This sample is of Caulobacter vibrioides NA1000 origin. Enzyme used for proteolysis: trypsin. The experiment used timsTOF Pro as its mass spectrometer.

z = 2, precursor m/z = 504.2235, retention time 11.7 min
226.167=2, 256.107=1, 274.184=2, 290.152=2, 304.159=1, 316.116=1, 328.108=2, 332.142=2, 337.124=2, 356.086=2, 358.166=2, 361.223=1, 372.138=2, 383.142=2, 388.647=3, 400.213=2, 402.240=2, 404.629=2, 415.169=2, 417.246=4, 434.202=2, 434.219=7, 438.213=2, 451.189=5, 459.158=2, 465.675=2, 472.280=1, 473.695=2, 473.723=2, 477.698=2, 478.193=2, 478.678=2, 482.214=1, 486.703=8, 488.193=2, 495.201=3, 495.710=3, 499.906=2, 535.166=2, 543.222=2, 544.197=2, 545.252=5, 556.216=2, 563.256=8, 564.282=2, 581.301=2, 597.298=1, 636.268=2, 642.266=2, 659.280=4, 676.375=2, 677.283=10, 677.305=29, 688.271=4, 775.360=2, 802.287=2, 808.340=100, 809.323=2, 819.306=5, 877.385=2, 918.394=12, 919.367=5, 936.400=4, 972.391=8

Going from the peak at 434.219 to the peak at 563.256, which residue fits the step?
The separation is 129.037, consistent with glutamate (E) at residue mass 129.043.

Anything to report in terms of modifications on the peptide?
Yes, it carries carbamidomethylation on C6.

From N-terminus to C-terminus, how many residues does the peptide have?
Length: 8 residues.

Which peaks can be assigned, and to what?
808.340 (y6+), 677.305 (y5+), 918.394 (y7-H2O+), 563.256 (y4+), 434.219 (y3+), 919.367 (y7-NH3+), 545.252 (y4-H2O+), 936.400 (y7+), 659.280 (y5-H2O+), 495.710 (parent-NH3++), 556.216 (b5-H2O+), 274.184 (y2+)

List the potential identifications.
AQMNEC(cam)VR (99%)

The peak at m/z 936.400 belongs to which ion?
Assignment for m/z 936.400: y7+, i.e. the last 7 residues (QMNECVR), charge 1+.

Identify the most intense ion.
m/z 808.340 is identified as y6+, representing the last 6 residues (MNECVR), charge 1+.